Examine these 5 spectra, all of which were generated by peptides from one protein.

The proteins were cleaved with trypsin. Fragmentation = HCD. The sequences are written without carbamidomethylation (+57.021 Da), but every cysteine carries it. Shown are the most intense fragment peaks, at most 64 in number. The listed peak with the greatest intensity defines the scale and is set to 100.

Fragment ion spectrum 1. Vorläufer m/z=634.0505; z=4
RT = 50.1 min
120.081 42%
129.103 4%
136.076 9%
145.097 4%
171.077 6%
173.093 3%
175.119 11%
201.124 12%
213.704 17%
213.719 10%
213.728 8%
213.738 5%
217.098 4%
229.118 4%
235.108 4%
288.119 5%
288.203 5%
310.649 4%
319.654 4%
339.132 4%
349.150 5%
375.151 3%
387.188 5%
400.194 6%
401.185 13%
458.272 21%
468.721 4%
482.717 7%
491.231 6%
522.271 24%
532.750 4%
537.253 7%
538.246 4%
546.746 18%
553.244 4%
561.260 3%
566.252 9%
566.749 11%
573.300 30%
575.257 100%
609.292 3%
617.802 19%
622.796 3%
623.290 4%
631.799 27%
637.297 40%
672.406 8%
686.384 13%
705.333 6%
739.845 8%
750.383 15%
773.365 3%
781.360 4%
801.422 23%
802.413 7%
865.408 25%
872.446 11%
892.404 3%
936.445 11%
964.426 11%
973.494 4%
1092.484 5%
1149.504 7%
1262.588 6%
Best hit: RQDHTYYQGLFSTADLDSM(ox)LR
Certainty: very high
Fragment annotation:
120.081: immonium F
136.076: immonium Y
145.097: internal TA-CO
173.093: internal TA
175.119: y1
201.124: internal DL-CO
217.098: internal FS-H2O
229.118: internal DL
235.108: internal FS
288.119: internal TAD
288.203: y2
310.649: b5-H2O++
319.654: b5++
349.150: internal YQG
375.151: internal STAD
400.194: b3
401.185: b6++
458.272: y4-CH4SO
482.717: b7++
522.271: y4
537.253: b4
546.746: b8++
566.252: b9-H2O++
566.749: b9-NH3++
573.300: y5-CH4SO
575.257: b9++
622.796: b10-H2O++
623.290: b10-NH3++
631.799: b10++
637.297: y5
686.384: y6-CH4SO
705.333: b11++
739.845: b12-H2O++
750.383: y6
865.408: y7
872.446: y8-CH4SO
892.404: b15++
936.445: y8
964.426: b7
973.494: y9-CH4SO
1092.484: b8
1149.504: b9
1262.588: b10

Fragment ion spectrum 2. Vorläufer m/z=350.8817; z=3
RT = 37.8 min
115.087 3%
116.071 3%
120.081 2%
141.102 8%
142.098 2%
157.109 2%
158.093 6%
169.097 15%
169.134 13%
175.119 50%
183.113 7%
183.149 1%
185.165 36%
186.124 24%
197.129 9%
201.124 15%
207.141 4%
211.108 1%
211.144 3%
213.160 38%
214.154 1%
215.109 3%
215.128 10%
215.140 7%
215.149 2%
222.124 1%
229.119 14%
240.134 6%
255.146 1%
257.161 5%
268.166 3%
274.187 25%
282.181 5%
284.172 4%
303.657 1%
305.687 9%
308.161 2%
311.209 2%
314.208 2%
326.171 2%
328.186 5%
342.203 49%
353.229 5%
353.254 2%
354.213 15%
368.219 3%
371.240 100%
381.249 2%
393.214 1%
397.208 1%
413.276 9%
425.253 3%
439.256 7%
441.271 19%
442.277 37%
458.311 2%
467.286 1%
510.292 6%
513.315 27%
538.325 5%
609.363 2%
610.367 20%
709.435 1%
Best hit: LVEVPAAPVR
Certainty: very high
Fragment annotation:
141.102: internal PA-CO
157.109: y1-H2O
158.093: y1-NH3
169.097: internal PA
169.134: internal VP-CO
175.119: y1
185.165: a2
186.124: y3++
197.129: internal VP
201.124: internal VE-CO
211.108: internal VE-H2O
213.160: b2
229.119: internal VE
240.134: internal PAA
257.161: y5++
268.166: internal VPA
274.187: y2
305.687: y6++
308.161: internal EVP-H2O
314.208: a3
326.171: internal EVP
328.186: internal VEV
342.203: b3
353.229: y3-H2O
354.213: y3-NH3
371.240: y3
397.208: internal EVPA
413.276: a4
425.253: y4-NH3
441.271: b4
442.277: y4
513.315: y5
538.325: b5
609.363: b6
610.367: y6
709.435: y7

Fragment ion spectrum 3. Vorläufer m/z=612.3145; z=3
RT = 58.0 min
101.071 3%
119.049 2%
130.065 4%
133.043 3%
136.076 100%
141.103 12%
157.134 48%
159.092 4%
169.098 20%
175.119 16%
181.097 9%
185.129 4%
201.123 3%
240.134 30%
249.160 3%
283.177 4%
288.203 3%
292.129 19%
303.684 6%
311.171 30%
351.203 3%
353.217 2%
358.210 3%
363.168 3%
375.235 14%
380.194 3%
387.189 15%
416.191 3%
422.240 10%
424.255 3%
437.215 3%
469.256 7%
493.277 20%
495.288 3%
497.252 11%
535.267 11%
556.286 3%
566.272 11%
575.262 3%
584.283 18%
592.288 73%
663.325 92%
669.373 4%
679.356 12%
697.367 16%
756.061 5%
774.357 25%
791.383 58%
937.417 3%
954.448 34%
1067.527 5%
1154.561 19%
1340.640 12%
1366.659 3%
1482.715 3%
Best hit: ALPAAAWSLYQAGCSLR
Certainty: very high
Fragment annotation:
101.071: immonium Q
133.043: immonium C(cam)
136.076: immonium Y
141.103: internal PA-CO
157.134: a2
159.092: immonium W
169.098: internal PA
175.119: y1
185.129: b2
201.123: internal SL
240.134: internal PAA
288.203: y2
292.129: internal YQ
311.171: internal PAAA
353.217: b4
358.210: y3-NH3
363.168: internal YQA
375.235: y3
387.189: y7-H2O++
416.191: internal AAWS
424.255: b5
495.288: b6
497.252: internal PAAAW
535.267: y4
575.262: y5-NH3
584.283: internal PAAAWS
592.288: y5
663.325: y6
774.357: y7-NH3
791.383: y7
937.417: y8-NH3
954.448: y8
1067.527: y9
1154.561: y10
1340.640: y11
1482.715: y13

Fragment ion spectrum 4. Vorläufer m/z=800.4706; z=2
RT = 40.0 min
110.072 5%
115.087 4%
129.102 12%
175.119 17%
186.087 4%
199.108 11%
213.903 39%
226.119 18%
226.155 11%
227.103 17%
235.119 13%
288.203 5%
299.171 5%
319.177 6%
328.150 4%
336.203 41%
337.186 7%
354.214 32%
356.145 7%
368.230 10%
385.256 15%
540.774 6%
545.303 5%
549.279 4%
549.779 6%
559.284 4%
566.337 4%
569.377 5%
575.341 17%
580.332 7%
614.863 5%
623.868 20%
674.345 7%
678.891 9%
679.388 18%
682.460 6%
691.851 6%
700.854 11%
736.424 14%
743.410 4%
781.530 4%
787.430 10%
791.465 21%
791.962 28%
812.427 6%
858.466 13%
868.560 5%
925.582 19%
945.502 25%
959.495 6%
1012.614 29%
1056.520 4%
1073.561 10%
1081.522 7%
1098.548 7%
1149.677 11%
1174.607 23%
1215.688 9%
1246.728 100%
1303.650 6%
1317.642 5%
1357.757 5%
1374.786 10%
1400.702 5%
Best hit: KPQPHSGSVLALPLR
Certainty: very high
Fragment annotation:
110.072: immonium H
175.119: y1
226.119: internal PQ
226.155: b2
235.119: internal PH
288.203: y2
336.203: b3-H2O
337.186: b3-NH3
354.214: b3
368.230: y3-NH3
385.256: y3
566.337: y11-H2O++
569.377: y5
575.341: y11++
614.863: y12-H2O++
623.868: y12++
678.891: y13-H2O++
679.388: y13-NH3++
682.460: y6
736.424: y14++
781.530: y7
791.465: p-H2O++
791.962: p-NH3++
868.560: y8
925.582: y9
1012.614: y10
1149.677: y11
1215.688: b12
1246.728: y12
1357.757: y13-NH3
1374.786: y13
Likely interfering peptide: LSPETQSAIEQEIR [z=2] - y4 545.303, y5 674.345, y6 787.430, y7 858.466, y8 945.502, b10 1056.520, y9 1073.561, y10 1174.607, y11 1303.650, y12 1400.702

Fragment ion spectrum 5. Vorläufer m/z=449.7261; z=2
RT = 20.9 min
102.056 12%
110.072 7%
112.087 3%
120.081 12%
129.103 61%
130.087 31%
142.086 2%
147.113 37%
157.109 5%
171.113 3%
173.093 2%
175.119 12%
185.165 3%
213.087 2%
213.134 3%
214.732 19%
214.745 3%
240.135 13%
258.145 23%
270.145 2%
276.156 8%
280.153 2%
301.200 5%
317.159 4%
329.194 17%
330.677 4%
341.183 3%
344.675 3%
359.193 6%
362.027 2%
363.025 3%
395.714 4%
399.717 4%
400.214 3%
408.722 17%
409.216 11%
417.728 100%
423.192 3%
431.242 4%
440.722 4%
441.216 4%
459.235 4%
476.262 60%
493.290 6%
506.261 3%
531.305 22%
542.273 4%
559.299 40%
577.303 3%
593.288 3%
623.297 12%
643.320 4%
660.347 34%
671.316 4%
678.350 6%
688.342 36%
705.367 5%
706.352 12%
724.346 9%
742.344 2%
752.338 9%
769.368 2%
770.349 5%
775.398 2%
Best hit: RTAFM(ox)EK
Certainty: very high
Fragment annotation:
102.056: immonium E
112.087: immonium R-NH3
120.081: immonium F
129.103: y1-H2O
130.087: y1-NH3
147.113: y1
258.145: y2-H2O
276.156: y2
301.200: a3
329.194: b3
359.193: y3-CH4SO
417.728: p-CH4SO++
423.192: y3
440.722: p-H2O++
441.216: p-NH3++
459.235: b4-NH3
476.262: b4
506.261: y4-CH4SO
559.299: b5-CH4SO
577.303: y5-CH4SO
623.297: b5
678.350: y6-CH4SO
688.342: b6-CH4SO
724.346: a6
742.344: y6
752.338: b6

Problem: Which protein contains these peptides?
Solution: Ribosomal oxygenase 1 (RIOX1, Q9H6W3, Homo sapiens).

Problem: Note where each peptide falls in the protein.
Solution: KPQPHSGSVLALPLR (21-35), LVEVPAAPVR (132-141), RQDHTYYQGLFSTADLDSMLR (232-252), ALPAAAWSLYQAGCSLR (281-297), RTAFMEK (474-480).

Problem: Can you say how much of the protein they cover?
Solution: A total of 70 of 641 residues (11%).